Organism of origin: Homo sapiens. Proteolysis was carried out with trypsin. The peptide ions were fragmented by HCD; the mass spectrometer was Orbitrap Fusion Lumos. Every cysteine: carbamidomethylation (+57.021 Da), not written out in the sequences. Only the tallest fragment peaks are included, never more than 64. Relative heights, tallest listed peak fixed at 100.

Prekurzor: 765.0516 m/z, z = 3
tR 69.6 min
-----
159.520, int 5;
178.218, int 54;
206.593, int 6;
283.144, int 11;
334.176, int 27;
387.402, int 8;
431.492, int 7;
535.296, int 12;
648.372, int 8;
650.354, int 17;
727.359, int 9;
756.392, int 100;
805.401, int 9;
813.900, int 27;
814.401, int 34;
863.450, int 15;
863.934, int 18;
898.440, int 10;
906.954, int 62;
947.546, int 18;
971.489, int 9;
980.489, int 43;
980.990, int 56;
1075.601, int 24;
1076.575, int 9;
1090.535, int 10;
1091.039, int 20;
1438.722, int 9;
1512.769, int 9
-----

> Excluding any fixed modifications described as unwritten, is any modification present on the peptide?
Reportable modification: yes; a diglycine remnant of ubiquitin on K14.

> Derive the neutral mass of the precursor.
The value is 2292.133 Da, the product of (m/z − 1.00728) and 3.

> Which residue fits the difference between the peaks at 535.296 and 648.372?
That is a gap of 113.076, so it matches leucine or isoleucine (L/I) (residue mass 113.084).

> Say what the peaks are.
334.18 = b3; 535.30 = y4; 648.37 = y5; 650.35 = y10++; 727.36 = y18+++; 756.39 = y12++; 805.40 = y13-NH3++; 813.90 = y13++; 814.40 = y13++ isotope; 863.45 = y14++; 898.44 = y15-NH3++; 906.95 = y15++; 947.55 = y7; 971.49 = y16-H2O++; 980.49 = y16++; 980.99 = y16++ isotope; 1075.60 = y8; 1090.54 = y18++; 1091.04 = y18++ isotope

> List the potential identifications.
LGYFSVDPDSHQGK[GG]LVFNR
Probability correct: 99%
Other contenders: none